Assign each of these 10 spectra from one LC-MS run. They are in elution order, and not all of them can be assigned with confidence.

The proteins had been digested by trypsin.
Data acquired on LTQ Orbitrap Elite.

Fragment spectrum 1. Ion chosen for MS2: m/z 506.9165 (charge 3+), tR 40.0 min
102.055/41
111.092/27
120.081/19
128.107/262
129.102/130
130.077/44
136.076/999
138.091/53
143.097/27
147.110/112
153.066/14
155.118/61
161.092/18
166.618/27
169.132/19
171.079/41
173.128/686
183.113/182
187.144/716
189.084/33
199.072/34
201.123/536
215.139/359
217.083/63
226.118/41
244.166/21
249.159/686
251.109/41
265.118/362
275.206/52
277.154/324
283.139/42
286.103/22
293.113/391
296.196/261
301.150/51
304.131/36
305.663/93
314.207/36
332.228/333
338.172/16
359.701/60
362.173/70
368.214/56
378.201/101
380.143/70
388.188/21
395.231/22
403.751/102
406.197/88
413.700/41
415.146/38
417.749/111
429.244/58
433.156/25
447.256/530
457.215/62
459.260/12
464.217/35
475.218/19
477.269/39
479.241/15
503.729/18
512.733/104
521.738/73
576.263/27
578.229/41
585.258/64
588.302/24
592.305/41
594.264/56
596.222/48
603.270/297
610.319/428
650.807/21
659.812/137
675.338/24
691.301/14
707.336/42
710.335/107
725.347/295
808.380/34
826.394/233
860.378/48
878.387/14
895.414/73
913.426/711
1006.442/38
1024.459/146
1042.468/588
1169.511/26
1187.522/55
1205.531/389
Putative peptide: VTLYESTDYN[+0.9840]GKK, probability 99%
Monoisotopic mass: 1517.7250 Da
Precursor error: +1.8 ppm
Order not shown by the fragments: none
Peak assignments:
102.055 → imm(E)
129.102 → y1-H2O
136.076 → imm(Y)
166.618 → y3++
173.128 → a2
183.113 → b2-H2O
187.144 → int(TL-CO)
199.072 → int(ES-H2O)
201.123 → b2
215.139 → int(TL)
217.083 → int(ES)
249.159 → int(LY-CO)
265.118 → int(YE-CO)
275.206 → y2
277.154 → int(LY)
293.113 → int(YE)
296.196 → b3-H2O
301.150 → int(N[+0.9840]GK)
305.663 → y5++
314.207 → b3
332.228 → y3
378.201 → int(TLY)
380.143 → int(YES)
388.188 → int(LYE-H2O)
406.197 → int(LYE)
413.700 → y7++
429.244 → y4-H2O
433.156 → int(ESTD)
447.256 → y4
457.215 → y8++
459.260 → b4-H2O
464.217 → int(YN[+0.9840]GK)
477.269 → b4
512.733 → y9-H2O++
521.738 → y9++
588.302 → b5-H2O
594.264 → y10-H2O++
603.270 → y10++
610.319 → y5
650.807 → y11-H2O++
659.812 → y11++
675.338 → b6-H2O
707.336 → y6-H2O
710.335 → y12++
725.347 → y6
808.380 → y7-H2O
826.394 → y7
895.414 → y8-H2O
913.426 → y8
1024.459 → y9-H2O
1042.468 → y9
1205.531 → y10

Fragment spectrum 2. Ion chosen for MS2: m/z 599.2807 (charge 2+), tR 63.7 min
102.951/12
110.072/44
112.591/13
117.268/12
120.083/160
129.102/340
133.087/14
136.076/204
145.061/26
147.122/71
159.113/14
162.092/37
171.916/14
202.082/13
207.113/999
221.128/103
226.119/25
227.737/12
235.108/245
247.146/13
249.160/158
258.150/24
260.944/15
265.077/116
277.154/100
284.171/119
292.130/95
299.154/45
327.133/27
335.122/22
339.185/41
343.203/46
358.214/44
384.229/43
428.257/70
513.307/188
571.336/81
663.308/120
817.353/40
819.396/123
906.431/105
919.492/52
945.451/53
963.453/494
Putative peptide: SFGSGVDTYHK, probability 99%
Monoisotopic mass: 1196.5462 Da
Precursor error: +0.5 ppm
Source protein: Uncharacterized protein (POCTA_138.1.T0090058, A0A8S1SCR8)
Order not shown by the fragments: S1-F2, G5-V6, D7-Y9, H10-K11
Peak assignments:
110.072 → imm(H)
120.083 → imm(F)
129.102 → y1-H2O
136.076 → imm(Y)
145.061 → int(GS)
202.082 → int(GSG)
207.113 → a2
235.108 → b2
284.171 → y2
292.130 → b3
663.308 → y5
819.396 → y7
906.431 → y8
945.451 → y9-H2O
963.453 → y9

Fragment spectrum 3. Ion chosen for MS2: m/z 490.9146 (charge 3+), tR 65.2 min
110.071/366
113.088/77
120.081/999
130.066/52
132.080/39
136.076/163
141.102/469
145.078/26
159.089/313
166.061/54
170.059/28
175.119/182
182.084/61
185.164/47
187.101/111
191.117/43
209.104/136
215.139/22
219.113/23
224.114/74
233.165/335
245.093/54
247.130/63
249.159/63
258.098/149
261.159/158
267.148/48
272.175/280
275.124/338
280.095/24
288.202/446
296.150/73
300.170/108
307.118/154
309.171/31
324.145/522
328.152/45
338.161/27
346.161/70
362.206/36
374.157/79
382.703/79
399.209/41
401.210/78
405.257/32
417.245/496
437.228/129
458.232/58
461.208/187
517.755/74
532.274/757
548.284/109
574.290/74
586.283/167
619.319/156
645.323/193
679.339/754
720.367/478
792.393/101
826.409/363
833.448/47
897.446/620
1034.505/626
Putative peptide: IWHHAFFN[+0.9840]ELR, probability 99%
Monoisotopic mass: 1469.7204 Da
Precursor error: +1.1 ppm
Order not shown by the fragments: I1-W2
Peak assignments:
110.071 → imm(H)
120.081 → imm(F)
175.119 → y1
191.117 → int(AF-CO)
209.104 → int(HA)
219.113 → int(AF)
247.130 → int(HH-CO)
272.175 → a2
275.124 → int(HH)
288.202 → y2
296.150 → int(WH-CO)
300.170 → b2
324.145 → int(WH)
346.161 → int(HHA)
417.245 → y3
437.228 → b3
517.755 → y8++
532.274 → y4
574.290 → b4
586.283 → y9++
645.323 → b5
679.339 → y5
792.393 → b6
826.409 → y6
897.446 → y7
1034.505 → y8

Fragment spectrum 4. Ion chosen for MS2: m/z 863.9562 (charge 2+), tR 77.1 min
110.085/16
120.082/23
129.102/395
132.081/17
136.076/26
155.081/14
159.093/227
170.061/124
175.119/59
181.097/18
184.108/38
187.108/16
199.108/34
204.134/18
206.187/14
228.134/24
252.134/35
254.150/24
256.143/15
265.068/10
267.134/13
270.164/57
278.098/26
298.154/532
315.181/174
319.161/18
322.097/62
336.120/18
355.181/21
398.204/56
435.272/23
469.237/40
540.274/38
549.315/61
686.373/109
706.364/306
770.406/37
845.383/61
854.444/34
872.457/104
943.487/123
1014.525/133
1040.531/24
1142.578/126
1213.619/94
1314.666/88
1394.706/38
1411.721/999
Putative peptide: WKPTAQAAWHNIFR picked at isotope +1, probability 99%
Monoisotopic mass: 1724.8899 Da
Order not shown by the fragments: I12-F13
Peak assignments:
120.082 → imm(F)
159.093 → imm(W)
175.119 → y1
181.097 → int(PT-H2O)
199.108 → int(PT)
228.134 → int(NI)
298.154 → b2-NH3
315.181 → b2
398.204 → int(PTAQ)
435.272 → y3
469.237 → int(PTAQA)
540.274 → int(PTAQAA)
549.315 → y4
686.373 → y5
706.364 → y12++
770.406 → y13++
854.444 → b8
872.457 → y6
943.487 → y7
1014.525 → y8
1040.531 → b9
1142.578 → y9
1213.619 → y10
1314.666 → y11
1394.706 → y12-NH3
1411.721 → y12

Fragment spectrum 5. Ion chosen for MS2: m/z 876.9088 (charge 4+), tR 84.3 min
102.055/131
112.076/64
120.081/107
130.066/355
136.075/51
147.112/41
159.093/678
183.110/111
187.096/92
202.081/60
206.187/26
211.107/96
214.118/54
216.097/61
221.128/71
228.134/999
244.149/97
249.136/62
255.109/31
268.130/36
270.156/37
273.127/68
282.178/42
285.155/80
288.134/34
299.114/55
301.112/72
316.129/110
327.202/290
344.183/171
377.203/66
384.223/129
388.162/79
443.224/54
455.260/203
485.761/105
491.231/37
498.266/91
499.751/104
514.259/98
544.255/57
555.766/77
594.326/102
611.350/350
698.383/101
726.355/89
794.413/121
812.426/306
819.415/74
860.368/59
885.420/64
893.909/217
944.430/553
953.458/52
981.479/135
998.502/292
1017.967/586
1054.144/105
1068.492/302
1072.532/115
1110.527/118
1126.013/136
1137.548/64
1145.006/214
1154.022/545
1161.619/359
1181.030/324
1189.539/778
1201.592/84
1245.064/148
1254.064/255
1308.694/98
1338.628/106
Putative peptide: LNVQK[+27.9949]SNWEAGNTFTC[+45.9877]SVLHEGLHNHHTEK, probability 80%; else LNVQKS[+27.9949]NWEAGNTFTC[+45.9877]SVLHEGLHNHHTEK, probability 10%
Positional isomers that this scan does not fully resolve.
Peak assignments, assuming the first:
102.055 → imm(E)
120.081 → imm(F)
130.066 → y2-NH3++
147.112 → y1
159.093 → imm(W)
202.081 → int(SN)
211.107 → b2-NH3
214.118 → int(NV)
216.097 → int(NT)
228.134 → b2
285.155 → int(QK[+27.9949])
288.134 → int(WE-CO)
316.129 → int(WE)
327.202 → b3
377.203 → y3
384.223 → int(VQK[+27.9949])
388.162 → int(SNW)
455.260 → b4
498.266 → int(NVQK[+27.9949])
499.751 → b8++
514.259 → y4
555.766 → b9-NH3++
594.326 → b5-NH3
611.350 → b5
698.383 → b6
726.355 → y12++
794.413 → b7-H2O
812.426 → b7
819.415 → y14++
893.909 → y15++
944.430 → y16++
981.479 → b8-NH3
998.502 → b8
1017.967 → y17++
1068.492 → y18++
1072.532 → y9
1110.527 → b9-NH3
1145.006 → y20-H2O++
1154.022 → y20++
1181.030 → y21-NH3++
1189.539 → y21++
1245.064 → y22-H2O++
1254.064 → y22++
1338.628 → y11

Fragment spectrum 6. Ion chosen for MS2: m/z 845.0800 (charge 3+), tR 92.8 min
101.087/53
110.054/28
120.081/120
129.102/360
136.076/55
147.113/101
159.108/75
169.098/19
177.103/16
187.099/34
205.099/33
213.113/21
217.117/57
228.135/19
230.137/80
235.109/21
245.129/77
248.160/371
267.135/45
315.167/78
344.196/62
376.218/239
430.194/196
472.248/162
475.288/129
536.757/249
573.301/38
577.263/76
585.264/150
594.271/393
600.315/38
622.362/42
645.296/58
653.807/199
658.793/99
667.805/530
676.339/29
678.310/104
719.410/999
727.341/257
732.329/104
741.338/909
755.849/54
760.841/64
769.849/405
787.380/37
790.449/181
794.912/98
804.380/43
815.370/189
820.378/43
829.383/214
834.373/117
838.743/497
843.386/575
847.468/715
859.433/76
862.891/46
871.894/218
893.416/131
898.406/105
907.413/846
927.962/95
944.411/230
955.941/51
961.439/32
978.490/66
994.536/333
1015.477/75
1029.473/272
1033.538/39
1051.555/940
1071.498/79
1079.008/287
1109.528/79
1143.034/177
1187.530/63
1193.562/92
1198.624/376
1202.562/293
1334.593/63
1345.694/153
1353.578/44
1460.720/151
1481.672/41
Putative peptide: KGEDFTHEKDFFGFGAPFVQTK picked at isotope +1, probability 99%
Monoisotopic mass: 2531.2121 Da
Source protein: Uncharacterized protein (POCTA_138.1.T0090058, A0A8S1SCR8)
Order not shown by the fragments: G2-E3
Peak assignments:
120.081 → imm(F)
129.102 → y1-H2O
147.113 → y1
169.098 → b2-NH3
177.103 → int(FG-CO)
205.099 → int(FG)
228.135 → int(VQ)
245.129 → int(PF)
248.160 → y2
315.167 → b3
344.196 → int(PFV)
376.218 → y3
430.194 → b4
475.288 → y4
536.757 → b9++
573.301 → int(PFVQT)
577.263 → b5
585.264 → b10-H2O++
594.271 → b10++
622.362 → y5
658.793 → b11-H2O++
667.805 → b11++
678.310 → b6
719.410 → y6
732.329 → b12-H2O++
741.338 → b12++
760.841 → b13-H2O++
769.849 → b13++
790.449 → y7
794.912 → y14++
815.370 → b7
834.373 → b14-H2O++
838.743 → precursor-H2O+++
843.386 → b14++
847.468 → y8
859.433 → y15++
862.891 → b15-H2O++
871.894 → b15++
898.406 → b16-H2O++
907.413 → b16++
927.962 → y16++
944.411 → b8
955.941 → b17++
978.490 → y17++
994.536 → y9
1029.473 → b18++
1033.538 → y10-H2O
1051.555 → y10
1079.008 → b19++
1109.528 → y19++
1143.034 → b20++
1187.530 → b10
1193.562 → b21++
1198.624 → y11
1202.562 → y21++
1334.593 → b11
1345.694 → y12
1460.720 → y13
1481.672 → b12

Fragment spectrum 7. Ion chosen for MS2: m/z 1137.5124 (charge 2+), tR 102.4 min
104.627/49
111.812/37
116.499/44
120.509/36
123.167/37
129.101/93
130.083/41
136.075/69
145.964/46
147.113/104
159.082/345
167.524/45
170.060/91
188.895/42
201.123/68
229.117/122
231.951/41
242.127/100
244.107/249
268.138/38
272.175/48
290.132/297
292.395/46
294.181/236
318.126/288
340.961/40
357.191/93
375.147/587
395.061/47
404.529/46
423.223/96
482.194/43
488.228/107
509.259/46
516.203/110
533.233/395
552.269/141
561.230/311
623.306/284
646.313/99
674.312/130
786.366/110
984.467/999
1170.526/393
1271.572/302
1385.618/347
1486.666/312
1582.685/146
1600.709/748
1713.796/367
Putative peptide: WMGWINTNTGEP[+15.9949]TFAEEFK, probability 55%
Peak assignments:
129.101 → y1-H2O
147.113 → y1
244.107 → int(GW)
290.132 → a2
294.181 → y2
318.126 → b2
357.191 → int(GWI)
375.147 → b3
423.223 → y3
533.233 → a4
552.269 → y4
561.230 → b4
623.306 → y5
646.313 → a5
674.312 → b5
984.467 → y8
1170.526 → y10
1271.572 → y11
1385.618 → y12
1486.666 → y13
1600.709 → y14
1713.796 → y15

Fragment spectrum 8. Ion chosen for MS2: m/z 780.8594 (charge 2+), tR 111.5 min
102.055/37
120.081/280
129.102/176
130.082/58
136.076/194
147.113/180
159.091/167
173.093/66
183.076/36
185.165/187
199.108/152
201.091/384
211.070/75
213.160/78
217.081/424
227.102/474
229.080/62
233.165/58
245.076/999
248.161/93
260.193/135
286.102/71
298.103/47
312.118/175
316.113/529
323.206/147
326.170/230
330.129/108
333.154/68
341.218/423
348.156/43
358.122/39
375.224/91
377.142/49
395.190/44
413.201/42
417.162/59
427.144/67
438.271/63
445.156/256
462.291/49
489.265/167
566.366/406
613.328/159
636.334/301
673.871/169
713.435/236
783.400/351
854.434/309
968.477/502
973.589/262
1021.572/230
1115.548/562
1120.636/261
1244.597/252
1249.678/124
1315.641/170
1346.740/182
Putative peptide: DEAEFNAFFNDLK picked at isotope +1, probability 99%
Monoisotopic mass: 1558.6940 Da
Order not shown by the fragments: D1-E2
Peak assignments:
102.055 → imm(E)
120.081 → imm(F)
129.102 → y1-H2O
147.113 → y1
217.081 → a2
245.076 → b2
260.193 → y2
298.103 → b3-H2O
312.118 → int(EAE-H2O)
316.113 → b3
330.129 → int(EAE)
333.154 → int(FNA)
348.156 → int(AEF)
375.224 → y3
377.142 → int(FND)
417.162 → a4
427.144 → b4-H2O
445.156 → b4
489.265 → y4
636.334 → y5
783.400 → y6
854.434 → y7
968.477 → y8
1115.548 → y9
1244.597 → y10
1315.641 → y11

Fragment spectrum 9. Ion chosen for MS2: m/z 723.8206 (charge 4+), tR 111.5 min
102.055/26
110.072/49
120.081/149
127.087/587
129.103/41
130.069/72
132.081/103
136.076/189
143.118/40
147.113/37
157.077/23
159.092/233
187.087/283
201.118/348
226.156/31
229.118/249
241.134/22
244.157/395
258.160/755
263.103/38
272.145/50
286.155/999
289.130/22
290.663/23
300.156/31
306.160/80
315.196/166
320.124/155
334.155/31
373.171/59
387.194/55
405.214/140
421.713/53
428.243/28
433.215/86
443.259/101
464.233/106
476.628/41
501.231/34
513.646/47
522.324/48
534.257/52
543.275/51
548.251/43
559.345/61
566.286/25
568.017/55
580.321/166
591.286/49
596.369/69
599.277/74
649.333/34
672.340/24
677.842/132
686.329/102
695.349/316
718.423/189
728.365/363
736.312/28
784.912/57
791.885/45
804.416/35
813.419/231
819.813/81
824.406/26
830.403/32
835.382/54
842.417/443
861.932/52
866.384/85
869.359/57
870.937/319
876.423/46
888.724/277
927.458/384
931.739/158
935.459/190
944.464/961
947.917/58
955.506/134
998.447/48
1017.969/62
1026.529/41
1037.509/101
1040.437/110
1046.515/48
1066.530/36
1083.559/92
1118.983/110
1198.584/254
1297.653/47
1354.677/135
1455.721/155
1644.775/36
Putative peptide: VEAEDLGVYYC[+45.9877]FQGSHVPYTFGGGTK with a sodium ion in place of a proton (+21.982 Da); the site is not settled, probability 90%
Peak assignments:
102.055 → imm(E)
110.072 → imm(H)
120.081 → imm(F)
129.103 → y1-H2O
136.076 → imm(Y)
147.113 → y1
229.118 → b2
300.156 → b3
464.233 → y9++
649.333 → y7-H2O
736.312 → b7
791.885 → y15++
830.403 → y8
835.382 → b8
866.384 → y16++
888.724 → y24+++
927.458 → y9
931.739 → y25+++
947.917 → y17++
998.447 → b9
1026.529 → y10

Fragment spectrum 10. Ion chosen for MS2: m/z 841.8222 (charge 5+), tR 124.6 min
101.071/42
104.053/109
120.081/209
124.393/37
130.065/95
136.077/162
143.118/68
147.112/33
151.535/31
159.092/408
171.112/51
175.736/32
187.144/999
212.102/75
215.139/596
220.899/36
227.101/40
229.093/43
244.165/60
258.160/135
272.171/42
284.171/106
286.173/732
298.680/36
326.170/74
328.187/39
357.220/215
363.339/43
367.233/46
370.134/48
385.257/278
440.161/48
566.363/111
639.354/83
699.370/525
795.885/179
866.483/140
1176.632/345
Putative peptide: TLAVWVGTLAGGILHHTTYTYNNMN[+0.9840]GAGNPNVVQNIQHK, probability 35%; else TLAVWVGTLAGGILHHTTYTYNNMNGAGN[+0.9840]PNVVQNIQHK, probability 5%; else TLAVWVGTLAGGILHHTTYTYNN[+0.9840]MNGAGNPNVVQNIQHK, probability 5%; else TLAVWVGTLAGGILHHTTYTYN[+0.9840]NMNGAGNPNVVQNIQHK, probability 5%
Peak assignments, assuming the first:
101.071 → imm(Q)
104.053 → imm(M)
136.077 → imm(Y)
143.118 → int(AV-CO)
147.112 → y1
159.092 → imm(W)
171.112 → int(AV)
187.144 → a2
212.102 → int(NP)
215.139 → b2
229.093 → int(NN)
284.171 → y2
286.173 → b3
367.233 → b4-H2O
639.354 → y5
866.483 → y7
1176.632 → y10